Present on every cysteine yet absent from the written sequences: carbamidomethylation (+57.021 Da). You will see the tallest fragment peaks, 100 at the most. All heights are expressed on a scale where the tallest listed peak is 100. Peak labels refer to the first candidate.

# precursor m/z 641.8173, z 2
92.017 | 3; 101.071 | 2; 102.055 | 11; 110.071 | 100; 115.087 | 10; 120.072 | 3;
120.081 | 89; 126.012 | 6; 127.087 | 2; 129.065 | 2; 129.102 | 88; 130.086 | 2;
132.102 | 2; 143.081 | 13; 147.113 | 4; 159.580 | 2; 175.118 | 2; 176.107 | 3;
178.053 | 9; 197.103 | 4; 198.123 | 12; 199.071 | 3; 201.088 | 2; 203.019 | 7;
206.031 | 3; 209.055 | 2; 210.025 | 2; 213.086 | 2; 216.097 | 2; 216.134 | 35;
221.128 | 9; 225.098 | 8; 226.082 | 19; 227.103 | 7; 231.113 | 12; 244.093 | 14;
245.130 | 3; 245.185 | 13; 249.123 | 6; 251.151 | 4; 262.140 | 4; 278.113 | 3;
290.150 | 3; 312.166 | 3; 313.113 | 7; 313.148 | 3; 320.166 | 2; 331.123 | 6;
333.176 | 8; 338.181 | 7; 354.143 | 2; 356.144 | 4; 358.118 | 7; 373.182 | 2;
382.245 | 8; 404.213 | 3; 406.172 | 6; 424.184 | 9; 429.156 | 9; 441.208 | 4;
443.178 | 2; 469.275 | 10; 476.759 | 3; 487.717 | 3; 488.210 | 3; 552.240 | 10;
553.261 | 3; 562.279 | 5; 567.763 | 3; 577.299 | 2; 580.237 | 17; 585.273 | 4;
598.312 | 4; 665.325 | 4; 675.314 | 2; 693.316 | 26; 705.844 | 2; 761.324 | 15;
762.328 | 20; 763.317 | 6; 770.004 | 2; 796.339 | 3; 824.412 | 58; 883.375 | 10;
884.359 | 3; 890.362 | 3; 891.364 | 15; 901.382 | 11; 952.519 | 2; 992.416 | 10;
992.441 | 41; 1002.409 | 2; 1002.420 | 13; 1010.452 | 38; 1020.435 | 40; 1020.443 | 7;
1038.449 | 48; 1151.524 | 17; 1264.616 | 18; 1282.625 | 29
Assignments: 132.102 (y1 +L) | 245.185 (y2 +L) | 382.245 (y3 +H) | 469.275 (y4 +S) | 598.312 (y5 +E) | 824.412 (y7 +PE) | 952.519 (y8 +K) | 476.759 (y8^2+) | 577.299 (y10^2+ +NS) | 244.093 (b2 +EN) | 331.123 (b3 +S) | 901.382 (b8) | 1038.449 (b9 +H) | 1151.524 (b10 +L) | 226.082 (b2-H2O) | 313.113 (b3-H2O) | 441.208 (b4-H2O) | 796.339 (b7-H2O) | 883.375 (b8-H2O) | 884.359 (b8-NH3) | 1020.435 (b9-H2O) | 567.763 (b10-NH3^2+) | 102.055 (a1) | 216.097 (a2) | 1010.452 (a9) | 1282.625 (precursor) | 338.181 (SHL internal) | 354.143 (ESH internal) | 356.144 (PEE internal) | 443.178 (PEES internal) | 580.237 (PEESH internal) | 693.316 (PEESHL internal) | 110.071 (imm. H)
Sequence: ENSKPEESHLL
Match probability: 0.99
Chemical formula: C54H87N15O21
Calculated mass: 1281.6201 Da
Error: -0.0 ppm
Intensity explained: 46%
Bonds covered: 9 of 10
Source protein: Proenkephalin-A (PENK, P01210)
Protein positions: 86-96
Taxon: Homo sapiens
Observed mass: 1281.620 Da
Residues the ladder does not order: P5-E6

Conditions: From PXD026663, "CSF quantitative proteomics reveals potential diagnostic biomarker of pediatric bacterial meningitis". Sample from Homo sapiens. Sample conditions: material: cerebrospinal fluid. Proteolytic enzyme: trypsin. Mass spectrometer used: Q Exactive. Multiply charged fragments may be listed at their singly charged m/z, since the data were charge-deconvoluted.